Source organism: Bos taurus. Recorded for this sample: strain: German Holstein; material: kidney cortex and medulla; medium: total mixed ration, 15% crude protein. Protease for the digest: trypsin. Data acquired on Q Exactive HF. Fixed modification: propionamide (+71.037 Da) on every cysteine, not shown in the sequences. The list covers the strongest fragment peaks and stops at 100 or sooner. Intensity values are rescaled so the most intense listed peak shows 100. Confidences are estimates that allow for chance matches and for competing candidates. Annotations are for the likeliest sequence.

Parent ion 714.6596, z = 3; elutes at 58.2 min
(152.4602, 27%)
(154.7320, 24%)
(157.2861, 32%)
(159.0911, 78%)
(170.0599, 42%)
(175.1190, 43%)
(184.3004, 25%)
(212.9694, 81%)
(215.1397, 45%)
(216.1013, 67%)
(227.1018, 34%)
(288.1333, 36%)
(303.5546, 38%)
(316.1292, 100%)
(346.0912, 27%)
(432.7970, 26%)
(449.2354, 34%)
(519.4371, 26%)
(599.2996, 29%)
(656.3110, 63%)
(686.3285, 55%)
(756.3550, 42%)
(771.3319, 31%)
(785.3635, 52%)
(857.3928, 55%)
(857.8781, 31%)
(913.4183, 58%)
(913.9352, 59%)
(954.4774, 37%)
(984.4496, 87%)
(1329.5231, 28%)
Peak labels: 175.1190 (y1 +R); 599.2996 (y5); 656.3110 (y6 +G); 785.3635 (y7 +E); 913.4183 (y8 +Q); 984.4496 (y9 +A); 771.3319 (y14++); 857.3928 (y16++ +TA); 913.9352 (y17++ +L); 316.1292 (b2 +WE); 288.1333 (a2); 215.1397 (int(LT)); 159.0911 (immonium W)
Best candidate: WELTAEGEEIAQEGSHEAR [near certain]
Calculated monoisotopic mass: 2140.9661 Da
Explained intensity: 52%
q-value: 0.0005
Source protein: Phenylalanine--tRNA ligase alpha subunit (FARSA, A7MBD4)
Position in protein: 61-79
Protein's organism: Bos taurus
Precursor neutral mass: 2140.957 Da
Residues whose order the peaks leave open: W1-E2, T4-A5, E6-I10, S15-A18